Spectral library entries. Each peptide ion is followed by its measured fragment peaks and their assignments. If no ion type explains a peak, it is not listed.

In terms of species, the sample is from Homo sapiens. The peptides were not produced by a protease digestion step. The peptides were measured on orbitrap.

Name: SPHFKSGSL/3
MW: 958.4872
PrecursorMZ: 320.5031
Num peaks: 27
70.0657 308 imm P
84.0811 96 imm K-NH3
86.0970 999 imm L/I
110.0713 190 imm H
117.0661 36 int. SG-CO
120.0805 59 imm F
132.1019 199 y1
145.0602 65 int. SG
157.0972 87 a2
185.0916 87 b2
207.1240 42 int. PH-CO
219.1344 18 y2
235.1189 182 int. PH
257.1393 37 int. HF-CO
276.1691 54 int. FK
285.1341 107 int. HF
290.1554 21 b5-H2O^2
322.1513 42 b3
333.6710 20 b6-H2O^2
342.6758 20 b6^2
362.1801 62 b7-H2O^2
405.6994 43 b8-H2O^2
436.7351 61 y8^2
491.2794 22 y5
638.3484 89 y6
775.4099 236 y7
959.4939 168 prec
Confidence in the match: 0.99

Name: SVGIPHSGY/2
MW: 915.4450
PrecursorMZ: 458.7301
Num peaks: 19
72.0815 194 imm V
86.0970 610 imm L/I
110.0717 42 imm H
136.0754 129 imm Y
159.1126 999 a2
182.0812 101 y1
187.1076 183 b2
207.1240 43 int. PH-CO
235.1191 351 int. PH
244.1292 96 b3
322.1510 41 int. PHS
379.1729 24 int. PHSG
405.2227 44 int. GIPH
445.1841 16 y4-H2O
463.1921 83 y4
542.2349 121 y5-H2O
560.2437 586 y5
712.3375 19 y7-H2O
730.3508 136 y7
Confidence in the match: 0.98

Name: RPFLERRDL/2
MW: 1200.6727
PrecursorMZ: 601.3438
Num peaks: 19
84.0447 12 imm E-H2O
86.0970 49 imm L/I
112.0869 14 imm R-NH3
120.0809 12 imm F
254.1608 13 b2
403.2290 20 y3
514.7834 19 y8-NH3^2
526.7943 16 b8-H2O^2
559.3306 17 y4
592.3376 125 prec-H2O^2
643.3588 43 b5
799.4573 36 b6
937.5368 19 b7-H2O
955.5597 140 b7
1028.5598 13 y8-NH3
1045.5869 70 y8
1053.5596 121 b8-NH3
1070.5741 264 b8
1201.6807 999 prec
Confidence in the match: 0.99

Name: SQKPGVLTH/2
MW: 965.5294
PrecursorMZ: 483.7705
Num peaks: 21
70.0657 520 imm P
74.0607 175 imm T
84.0447 73 imm Q-NH3
84.0812 408 imm K-NH3
101.0713 83 imm Q
110.0712 238 imm H
156.0764 522 y1
199.0710 73 b2-NH3
216.0977 402 b2
239.1129 76 y2-H2O
254.1489 177 int. PGV
257.1240 268 y2
312.1793 45 y6^2
327.1660 48 b3-NH3
367.2312 82 int. PGVL
370.2078 118 y3
468.2820 182 int. PGVLT
526.2982 93 y5
605.3384 109 y6-H2O
623.3498 999 y6
751.4504 338 y7
Confidence in the match: 0.99

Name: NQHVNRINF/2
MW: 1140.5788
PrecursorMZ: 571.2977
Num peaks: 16
84.0433 96 imm Q-NH3
86.0971 240 imm L/I
87.0555 93 a1
101.0711 50 imm Q
110.0715 460 imm H
120.0806 145 imm F
226.0815 148 b2-NH3
243.1079 76 b2
362.1556 65 b3-H2O
380.1678 149 b3
423.2261 54 b7-NH3^2
549.3044 57 y4
663.3607 460 y5
762.4269 476 y6
899.4873 999 y7
1141.5859 255 prec
Confidence in the match: 0.99